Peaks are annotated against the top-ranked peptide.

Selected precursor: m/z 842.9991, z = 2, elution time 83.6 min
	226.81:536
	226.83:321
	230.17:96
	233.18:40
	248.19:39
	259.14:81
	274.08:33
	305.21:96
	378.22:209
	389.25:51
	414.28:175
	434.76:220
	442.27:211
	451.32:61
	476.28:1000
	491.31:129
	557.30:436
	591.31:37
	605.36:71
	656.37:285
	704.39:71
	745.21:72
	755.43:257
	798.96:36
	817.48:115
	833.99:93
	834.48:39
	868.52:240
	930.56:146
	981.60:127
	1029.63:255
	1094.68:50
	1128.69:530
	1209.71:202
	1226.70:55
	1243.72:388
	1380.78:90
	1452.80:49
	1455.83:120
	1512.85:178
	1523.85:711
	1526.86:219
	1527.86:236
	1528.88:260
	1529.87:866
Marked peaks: 389.25 y3 +ITR | 476.28 y4 +S | 591.31 y5 +D | 704.39 y6 +L | 817.48 y7 +L | 930.56 y8 +I | 1029.63 y9 +V | 1128.69 y10 +V | 1243.72 y11 +D | 442.27 b1 +(tmtpro)-H | 557.30 b2 +D | 656.37 b3 +V | 755.43 b4 +V | 868.52 b5 +I | 981.60 b6 +L | 491.31 b6 2+ | 1094.68 b7 +L | 1209.71 b8 +D | 605.36 b8 2+ | 259.14 y2-NH3 | 1226.70 y11-NH3 | 414.28 a1 | 833.99 prec-H2O 2+ | 305.21 intact tag
Sequence: (tmtpro)-HDVVILLDSITR, 0.99
Precursor mass error: -0.5 ppm
Intensity explained: 54%
Bond coverage: 9 of 11
Protein match: Transcription termination factor Rho (rho, Q6MRL2)
Position in protein: 419-430
Protein's organism: Bdellovibrio bacteriovorus
Precursor neutral mass: 1683.984 Da

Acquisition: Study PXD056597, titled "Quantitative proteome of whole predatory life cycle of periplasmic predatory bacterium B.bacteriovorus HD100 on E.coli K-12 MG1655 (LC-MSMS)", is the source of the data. Source organism: Bdellovibrio bacteriovorus HD100. Sample details: strain: HD100 and K-12 MG1655; material: cell pellet; genotype: wild type; medium: Ca/HEPES buffer. The digesting enzyme was trypsin. These spectra were measured on Orbitrap Fusion Lumos.